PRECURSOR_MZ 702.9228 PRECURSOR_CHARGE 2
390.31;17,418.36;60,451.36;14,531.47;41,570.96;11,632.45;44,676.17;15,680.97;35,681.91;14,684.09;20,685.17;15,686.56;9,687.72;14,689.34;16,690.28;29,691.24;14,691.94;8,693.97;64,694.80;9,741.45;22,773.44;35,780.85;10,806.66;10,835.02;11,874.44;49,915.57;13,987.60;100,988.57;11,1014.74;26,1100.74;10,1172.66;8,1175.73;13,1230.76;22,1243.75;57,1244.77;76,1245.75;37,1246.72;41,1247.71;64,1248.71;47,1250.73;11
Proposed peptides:
* (+304.21)-LITPSVVSER | 99%
Molecular formula: C56[13C]7H110N14[15N]2O19 | Protein match: Small ribosomal subunit protein eS25 (RpS25, P48588) | Location: 66-75 | Residues the ladder does not order: P4-V6, S8-E9
Assigned peaks:
390.31	a1+
418.36	b1+
531.47	b2+
632.45	b3+
693.97	parent-H2O++
773.44	y7+
874.44	y8+
915.57	b6+
987.60	y9+
988.57	y9+ isotope
1014.74	b7+
1230.76	b9+

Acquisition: Sample source (organism): Drosophila melanogaster. Experimental condition: material: larval brain; extract: streptavidin pull-down of biotinylated proteins. The proteins were cleaved with trypsin. How were the spectra acquired? On Orbitrap Fusion Lumos, using CID. Low-resolution MS/MS; allow 0.5 m/z on fragment masses.